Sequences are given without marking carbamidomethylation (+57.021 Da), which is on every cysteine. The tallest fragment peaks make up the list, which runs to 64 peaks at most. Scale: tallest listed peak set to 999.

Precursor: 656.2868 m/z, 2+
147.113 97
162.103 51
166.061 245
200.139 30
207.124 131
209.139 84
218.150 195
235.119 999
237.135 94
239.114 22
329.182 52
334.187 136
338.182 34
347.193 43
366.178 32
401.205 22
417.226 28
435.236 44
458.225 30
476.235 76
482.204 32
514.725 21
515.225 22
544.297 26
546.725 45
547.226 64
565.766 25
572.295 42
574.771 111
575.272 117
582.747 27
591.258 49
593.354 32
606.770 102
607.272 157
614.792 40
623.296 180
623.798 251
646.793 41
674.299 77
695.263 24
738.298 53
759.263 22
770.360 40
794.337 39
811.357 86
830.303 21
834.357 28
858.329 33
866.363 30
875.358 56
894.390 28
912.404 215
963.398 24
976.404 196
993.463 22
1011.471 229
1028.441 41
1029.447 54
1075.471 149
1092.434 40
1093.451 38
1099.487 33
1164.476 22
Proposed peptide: M(ox)QAAQENM(ox)QTK
Estimated confidence: tentative
Neutral mass: 1310.559 Da
Assignments:
147.113 97 = y1
162.103 51 = none
166.061 245 = none
200.139 30 = none
207.124 131 = none
209.139 84 = none
218.150 195 = none
235.119 999 = none
237.135 94 = none
239.114 22 = none
329.182 52 = none
334.187 136 = none
338.182 34 = none
347.193 43 = none
366.178 32 = none
401.205 22 = none
417.226 28 = none
435.236 44 = none
458.225 30 = none
476.235 76 = none
482.204 32 = none
514.725 21 = none
515.225 22 = none
544.297 26 = none
546.725 45 = none
547.226 64 = none
565.766 25 = none
572.295 42 = none
574.771 111 = none
575.272 117 = none
582.747 27 = none
591.258 49 = none
593.354 32 = none
606.770 102 = none
607.272 157 = none
614.792 40 = none
623.296 180 = none
623.798 251 = none
646.793 41 = none
674.299 77 = none
695.263 24 = none
738.298 53 = none
759.263 22 = none
770.360 40 = none
794.337 39 = none
811.357 86 = none
830.303 21 = none
834.357 28 = none
858.329 33 = none
866.363 30 = none
875.358 56 = none
894.390 28 = y7
912.404 215 = none
963.398 24 = none
976.404 196 = none
993.463 22 = none
1011.471 229 = none
1028.441 41 = none
1029.447 54 = none
1075.471 149 = none
1092.434 40 = none
1093.451 38 = none
1099.487 33 = none
1164.476 22 = none

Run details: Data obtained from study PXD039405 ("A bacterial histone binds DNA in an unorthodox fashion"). Conditions of this sample: organism: Bdellovibrio bacteriovorus; material: cells; extract: whole cell extract; method: Q Exactive, HCD, 120 min gradient. Digestion of the proteins employed trypsin. Acquired with HCD fragmentation.